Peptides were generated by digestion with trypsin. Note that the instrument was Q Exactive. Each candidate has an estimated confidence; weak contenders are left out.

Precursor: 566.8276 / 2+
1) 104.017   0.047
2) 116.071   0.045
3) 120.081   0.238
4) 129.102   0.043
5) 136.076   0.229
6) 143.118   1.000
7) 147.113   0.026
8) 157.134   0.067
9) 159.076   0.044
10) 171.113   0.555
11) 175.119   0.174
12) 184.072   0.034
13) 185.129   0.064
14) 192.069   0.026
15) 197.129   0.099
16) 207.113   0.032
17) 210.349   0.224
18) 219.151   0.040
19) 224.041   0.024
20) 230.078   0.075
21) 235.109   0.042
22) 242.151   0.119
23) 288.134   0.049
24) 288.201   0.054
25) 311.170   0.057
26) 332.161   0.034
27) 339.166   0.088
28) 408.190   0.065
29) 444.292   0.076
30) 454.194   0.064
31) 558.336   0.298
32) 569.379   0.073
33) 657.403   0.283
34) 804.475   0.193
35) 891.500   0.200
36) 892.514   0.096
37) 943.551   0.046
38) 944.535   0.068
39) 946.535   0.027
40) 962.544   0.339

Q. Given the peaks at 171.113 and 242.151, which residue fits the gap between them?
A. A difference of 71.038 is observed; it matches alanine (A), residue mass 71.037.

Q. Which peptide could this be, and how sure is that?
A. GIASFVNGVLR, probability 0.99

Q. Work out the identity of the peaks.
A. imm F 120.081; a2 143.118; int. IA-28 157.134; int. AS 159.076; b2 171.113; y1 175.119; int. IA 185.129; int. SF-28 207.113; int. SF 235.109; b3 242.151; y2 288.201; b4-18 311.170; y4 444.292; y5 558.336; y6 657.403; y7 804.475; y8 891.500; y9-18 944.535; y9 962.544

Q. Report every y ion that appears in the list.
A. y1, y2, y4, y5, y6, y7, y8 and y9.

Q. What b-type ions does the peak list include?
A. b2 and b3.

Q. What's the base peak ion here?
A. m/z 143.118 is assigned as a2, that is, the first 2 residues (GI), charge 1+, minus CO.